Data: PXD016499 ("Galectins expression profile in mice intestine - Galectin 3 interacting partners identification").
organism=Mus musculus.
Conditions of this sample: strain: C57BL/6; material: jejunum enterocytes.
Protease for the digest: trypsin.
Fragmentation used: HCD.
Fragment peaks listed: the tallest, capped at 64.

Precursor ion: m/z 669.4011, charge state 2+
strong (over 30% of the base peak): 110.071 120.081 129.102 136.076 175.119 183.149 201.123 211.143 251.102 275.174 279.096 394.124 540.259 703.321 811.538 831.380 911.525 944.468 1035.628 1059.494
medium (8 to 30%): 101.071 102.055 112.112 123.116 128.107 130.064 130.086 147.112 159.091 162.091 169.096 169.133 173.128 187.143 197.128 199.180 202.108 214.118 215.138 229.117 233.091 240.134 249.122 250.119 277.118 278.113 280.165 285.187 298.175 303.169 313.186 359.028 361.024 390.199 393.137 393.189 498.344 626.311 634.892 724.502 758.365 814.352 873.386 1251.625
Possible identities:
#1 (+26)-IYSHSLLPIIR	60%
#2 other	40%
Precursor neutral mass: 1336.788 Da
What each peak is: 110.071 (imm H) | 112.112 (a1) | 136.076 (imm Y) | 175.119 (y1) | 275.174 (a2) | 303.169 (b2) | 390.199 (b3) | 498.344 (y4) | 724.502 (y6) | 811.538 (y7) | 1035.628 (y9)